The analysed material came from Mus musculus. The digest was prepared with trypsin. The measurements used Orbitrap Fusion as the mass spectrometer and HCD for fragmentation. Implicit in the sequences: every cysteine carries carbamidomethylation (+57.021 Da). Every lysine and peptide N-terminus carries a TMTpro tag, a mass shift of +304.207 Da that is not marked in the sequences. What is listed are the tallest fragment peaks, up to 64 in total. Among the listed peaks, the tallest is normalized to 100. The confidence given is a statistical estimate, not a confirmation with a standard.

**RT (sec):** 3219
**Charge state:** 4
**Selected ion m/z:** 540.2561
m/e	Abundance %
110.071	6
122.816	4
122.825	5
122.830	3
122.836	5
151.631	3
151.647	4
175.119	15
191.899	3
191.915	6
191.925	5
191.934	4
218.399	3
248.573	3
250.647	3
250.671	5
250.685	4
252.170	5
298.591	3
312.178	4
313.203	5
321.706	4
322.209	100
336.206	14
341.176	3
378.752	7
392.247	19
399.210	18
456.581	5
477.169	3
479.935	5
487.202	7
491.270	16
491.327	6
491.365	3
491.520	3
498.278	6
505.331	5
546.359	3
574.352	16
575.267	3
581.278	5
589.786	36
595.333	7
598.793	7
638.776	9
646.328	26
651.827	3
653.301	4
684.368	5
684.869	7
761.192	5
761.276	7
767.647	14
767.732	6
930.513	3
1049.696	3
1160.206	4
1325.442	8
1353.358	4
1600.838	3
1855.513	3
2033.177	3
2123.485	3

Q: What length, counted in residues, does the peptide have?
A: Length: 16 residues.

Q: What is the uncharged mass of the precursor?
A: Result 2156.995 Da; calc: (m/z − 1.00728) × 4.

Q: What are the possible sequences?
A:
#1 SLS[Phospho]PLGGRDES[Phospho]PVSHR - firm

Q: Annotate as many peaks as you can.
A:
ion	m/z
y11-H3PO4++	589.786
y12-H3PO4++	646.328
b1	392.247
y3	399.210
b3-H3PO4	574.352
y1	175.119
y11++	638.776
y5	595.333
y4	498.278
Imm-H	110.071
b2	505.331
y2	312.178

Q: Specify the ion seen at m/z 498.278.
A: The peak at m/z 498.278 is the ion y4, which here means the last 4 residues (VSHR), charge 1+.

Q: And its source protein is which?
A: Cyclin-dependent kinase 13 (Cdk13, Q69ZA1), residues 316 to 331.

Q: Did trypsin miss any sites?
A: 1, namely after R8.

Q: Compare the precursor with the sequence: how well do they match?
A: The calculated value is m/z 540.2558, and the resulting error is +0.5 ppm.